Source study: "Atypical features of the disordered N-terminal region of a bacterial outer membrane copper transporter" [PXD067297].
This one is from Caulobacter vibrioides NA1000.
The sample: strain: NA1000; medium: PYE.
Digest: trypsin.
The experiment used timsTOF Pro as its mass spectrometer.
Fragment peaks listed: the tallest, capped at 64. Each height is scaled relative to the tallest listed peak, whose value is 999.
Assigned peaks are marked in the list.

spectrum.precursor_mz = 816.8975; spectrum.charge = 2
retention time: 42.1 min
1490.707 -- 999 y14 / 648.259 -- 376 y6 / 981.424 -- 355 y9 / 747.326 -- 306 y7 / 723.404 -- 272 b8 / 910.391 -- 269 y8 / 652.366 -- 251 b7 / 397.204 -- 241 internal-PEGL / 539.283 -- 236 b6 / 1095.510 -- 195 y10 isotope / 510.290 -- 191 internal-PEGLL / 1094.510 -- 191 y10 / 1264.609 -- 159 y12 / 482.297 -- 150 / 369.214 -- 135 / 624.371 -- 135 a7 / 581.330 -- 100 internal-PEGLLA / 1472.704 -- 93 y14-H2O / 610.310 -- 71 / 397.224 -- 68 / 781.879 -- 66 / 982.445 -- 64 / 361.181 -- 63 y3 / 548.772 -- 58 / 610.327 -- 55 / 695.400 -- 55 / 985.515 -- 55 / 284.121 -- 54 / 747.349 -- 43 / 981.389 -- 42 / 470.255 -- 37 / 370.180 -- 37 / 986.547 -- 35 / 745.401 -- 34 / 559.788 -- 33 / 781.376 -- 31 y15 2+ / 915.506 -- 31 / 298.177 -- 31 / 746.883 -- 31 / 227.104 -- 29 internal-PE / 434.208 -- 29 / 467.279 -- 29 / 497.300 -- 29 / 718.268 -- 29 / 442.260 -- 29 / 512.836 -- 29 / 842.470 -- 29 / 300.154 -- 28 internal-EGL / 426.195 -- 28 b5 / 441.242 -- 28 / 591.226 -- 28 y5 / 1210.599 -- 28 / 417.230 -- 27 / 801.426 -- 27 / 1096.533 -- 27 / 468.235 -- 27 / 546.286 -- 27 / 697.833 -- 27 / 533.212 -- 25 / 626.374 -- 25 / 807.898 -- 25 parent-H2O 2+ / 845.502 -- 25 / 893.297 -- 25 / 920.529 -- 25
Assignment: AAPEGLLAYVGDDGER
ID confidence: 99%
Formula: C70H109N19O26; Monoisotopic mass: 1631.7791 Da; Mass error: +0.8 ppm; Explained intensity: 73%; Backbone bonds with an ion: 11 of 15; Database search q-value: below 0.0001; Organism: Caulobacter vibrioides; Observed mass: 1631.780 Da; Order taken from the database: P3-E4, G14-R16